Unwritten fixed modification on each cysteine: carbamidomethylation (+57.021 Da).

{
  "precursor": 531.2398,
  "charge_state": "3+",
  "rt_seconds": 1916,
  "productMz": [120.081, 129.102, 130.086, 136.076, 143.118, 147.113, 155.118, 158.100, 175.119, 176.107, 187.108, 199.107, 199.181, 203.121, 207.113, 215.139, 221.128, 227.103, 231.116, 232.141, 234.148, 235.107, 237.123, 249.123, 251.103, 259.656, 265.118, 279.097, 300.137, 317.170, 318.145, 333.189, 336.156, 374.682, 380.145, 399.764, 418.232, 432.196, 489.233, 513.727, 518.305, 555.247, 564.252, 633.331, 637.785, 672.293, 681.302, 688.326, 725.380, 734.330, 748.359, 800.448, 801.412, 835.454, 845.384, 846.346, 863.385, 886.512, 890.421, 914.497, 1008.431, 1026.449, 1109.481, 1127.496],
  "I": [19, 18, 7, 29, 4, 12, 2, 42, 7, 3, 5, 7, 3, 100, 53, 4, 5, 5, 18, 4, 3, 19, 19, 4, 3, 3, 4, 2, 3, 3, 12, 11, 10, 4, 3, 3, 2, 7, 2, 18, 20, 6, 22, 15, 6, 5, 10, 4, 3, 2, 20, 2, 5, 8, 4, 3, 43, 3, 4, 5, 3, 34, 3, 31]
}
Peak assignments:
a(2) 203.121
internal SF-28 207.113
y(8) 863.385
y(9) 1026.449
y(10) 1127.496
immonium Y 136.076
y(10)^2+ 564.252
y(7) 748.359
y(5) 518.305
immonium F 120.081
internal SF 235.107
internal TY-28 237.123
y(9)^2+ 513.727
b(2) 231.116
y(6) 633.331
b(3) 318.145
y(3) 333.189
internal SFT 336.156
y(12)^2+ 681.302
y(8)^2+ 432.196
y(1) 175.119
y(10)-18^2+ 555.247
y(11)^2+ 637.785
internal FT-28 221.128
internal VS 187.108
y(12)-18^2+ 672.293
internal TY 265.118
y(2) 232.141
internal FT 249.123
y(7)^2+ 374.682
y(5)^2+ 259.656
internal TYD 380.145
y(10)-18 1109.481
y(9)-18 1008.431
b(3)-18 300.137
internal YD-28 251.103
y(6)^2+ 317.170
internal YD 279.097
First choice: MVSFTYDDN[Deamidated]GKTGR
Chance of being right: 99%
Modifications: deamidation on N9
Elemental formula: C67H102N18O25S
Mass error: -0.5 ppm
Explained intensity: 78%
Bonds covered: 11 of 13
Observed mass: 1590.698 Da
Order not shown by the fragments: M1-V2, G10-K11

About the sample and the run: Sample details: organism: Metallosphaera javensis and Candidatus Micrarchaeota ARM-1; material: whole cells; treatment: co-culture with symbiont ARM-1. The sample was digested using trypsin. Fragmentation was carried out by HCD, with Orbitrap Exploris 480 as the instrument.